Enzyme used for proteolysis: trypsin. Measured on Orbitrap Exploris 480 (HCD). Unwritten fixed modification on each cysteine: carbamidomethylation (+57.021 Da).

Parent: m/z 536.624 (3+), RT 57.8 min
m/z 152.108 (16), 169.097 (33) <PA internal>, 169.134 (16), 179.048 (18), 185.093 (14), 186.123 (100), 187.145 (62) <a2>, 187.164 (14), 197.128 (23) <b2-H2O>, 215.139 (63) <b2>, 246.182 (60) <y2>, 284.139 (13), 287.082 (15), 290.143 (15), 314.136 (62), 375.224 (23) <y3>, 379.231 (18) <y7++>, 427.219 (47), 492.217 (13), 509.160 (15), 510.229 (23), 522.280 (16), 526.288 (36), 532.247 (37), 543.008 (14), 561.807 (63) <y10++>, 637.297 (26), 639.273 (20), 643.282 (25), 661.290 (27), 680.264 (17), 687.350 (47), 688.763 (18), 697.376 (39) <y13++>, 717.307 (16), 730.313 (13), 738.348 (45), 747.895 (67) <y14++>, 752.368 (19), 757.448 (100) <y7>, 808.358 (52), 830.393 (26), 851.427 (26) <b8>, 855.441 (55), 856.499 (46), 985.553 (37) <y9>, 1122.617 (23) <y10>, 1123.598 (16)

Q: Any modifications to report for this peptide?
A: The answer is no.

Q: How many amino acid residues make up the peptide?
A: It contains 15 residues.

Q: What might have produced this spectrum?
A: LTDGVHEVPATIEVK, probability 0.99

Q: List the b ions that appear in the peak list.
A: b2 and b8.

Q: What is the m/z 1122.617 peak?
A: The annotation at m/z 1122.617 is y10, which stands for the last 10 residues (HEVPATIEVK), charge 1+.

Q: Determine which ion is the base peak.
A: The ion observed at m/z 757.448 is y7. It represents the last 7 residues (PATIEVK), charge 1+.

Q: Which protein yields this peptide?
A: Calx-beta domain-containing protein (RvY_17144-1, A0A1D1W149, Ramazzottius varieornatus), residues 718 to 732.